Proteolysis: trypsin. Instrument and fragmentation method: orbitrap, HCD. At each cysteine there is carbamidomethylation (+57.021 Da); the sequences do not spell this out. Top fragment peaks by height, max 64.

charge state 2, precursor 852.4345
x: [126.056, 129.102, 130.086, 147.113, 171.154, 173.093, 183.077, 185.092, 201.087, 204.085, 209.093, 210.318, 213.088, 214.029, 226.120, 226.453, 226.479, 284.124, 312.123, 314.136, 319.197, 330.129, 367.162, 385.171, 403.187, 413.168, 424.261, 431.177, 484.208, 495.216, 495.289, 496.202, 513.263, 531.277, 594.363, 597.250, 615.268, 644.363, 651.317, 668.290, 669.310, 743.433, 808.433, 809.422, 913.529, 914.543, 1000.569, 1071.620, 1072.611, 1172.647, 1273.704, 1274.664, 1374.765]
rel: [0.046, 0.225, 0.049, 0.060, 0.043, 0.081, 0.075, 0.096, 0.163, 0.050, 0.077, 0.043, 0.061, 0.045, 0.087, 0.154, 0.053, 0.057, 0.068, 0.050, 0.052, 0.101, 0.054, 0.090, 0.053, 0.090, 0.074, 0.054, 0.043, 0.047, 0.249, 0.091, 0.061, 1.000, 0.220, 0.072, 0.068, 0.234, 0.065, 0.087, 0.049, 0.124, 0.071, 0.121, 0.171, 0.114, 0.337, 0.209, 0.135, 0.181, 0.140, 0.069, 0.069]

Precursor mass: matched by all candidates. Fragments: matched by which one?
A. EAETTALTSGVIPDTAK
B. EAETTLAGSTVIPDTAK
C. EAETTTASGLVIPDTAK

C, which is EAETTTASGLVIPDTAK.

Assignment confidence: near certain, 99%
Peaks accounted for:
| m/z | ion |
|---|---|
| 531.277 | y5 |
| 1000.569 | y10 |
| 644.363 | y6 |
| 129.102 | y1-H2O |
| 1071.620 | y11 |
| 1172.647 | y12 |
| 913.529 | y9 |
| 201.087 | b2 |
| 1273.704 | y13 |
| 743.433 | y7 |
| 330.129 | b3 |
| 185.092 | int(PD-CO) |
| 413.168 | b4-H2O |
| 385.171 | int(PDTA) |
| 173.093 | a2 |
| 183.077 | b2-H2O |
| 1374.765 | y14 |
| 615.268 | b6-H2O |
| 312.123 | b3-H2O |
| 513.263 | y5-H2O |
| 213.088 | int(PD) |
| 147.113 | y1 |
| 431.177 | b4 |
| 319.197 | y3 |
| 314.136 | int(PDT) |
| 130.086 | y1-NH3 |